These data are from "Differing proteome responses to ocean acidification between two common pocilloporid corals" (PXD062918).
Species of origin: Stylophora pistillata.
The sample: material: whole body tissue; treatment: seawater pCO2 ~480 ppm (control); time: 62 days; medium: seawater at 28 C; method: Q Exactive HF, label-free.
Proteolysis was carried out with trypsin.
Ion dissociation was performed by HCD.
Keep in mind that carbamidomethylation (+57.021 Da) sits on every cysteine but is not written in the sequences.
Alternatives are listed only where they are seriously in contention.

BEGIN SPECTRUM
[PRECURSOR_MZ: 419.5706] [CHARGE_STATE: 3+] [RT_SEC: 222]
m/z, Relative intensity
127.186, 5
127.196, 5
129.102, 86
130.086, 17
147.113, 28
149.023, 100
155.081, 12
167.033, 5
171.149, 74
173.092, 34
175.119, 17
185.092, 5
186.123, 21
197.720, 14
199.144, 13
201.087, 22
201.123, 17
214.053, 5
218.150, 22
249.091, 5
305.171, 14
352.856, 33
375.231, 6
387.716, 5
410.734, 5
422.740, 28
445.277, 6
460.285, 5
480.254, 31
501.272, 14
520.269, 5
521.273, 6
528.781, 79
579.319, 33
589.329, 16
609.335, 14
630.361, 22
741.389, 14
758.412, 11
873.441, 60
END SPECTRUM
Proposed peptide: VVGKDQGQNLAK
Estimated probability: 99%
Runners-up: none found
PTMs: none; Share of listed intensity explained: 52%; Backbone bonds with an ion: 9 of 11; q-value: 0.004; Neutral mass: 1255.690 Da; Stretches of unproven order: G7-Q8, N9-L10
Assignments:
y1: 147.11
y2: 218.15
y4: 445.28
y6: 630.36
y7: 758.41
y8: 873.44
y9++: 501.27
y11++: 579.32
b2: 199.14
y1-H2O: 129.10
y1-NH3: 130.09
y2-NH3: 201.12
y7-NH3: 741.39
y10-NH3++: 521.27
b6-H2O: 609.34
b6-H2O++: 305.17
a2: 171.15
int. GK: 186.12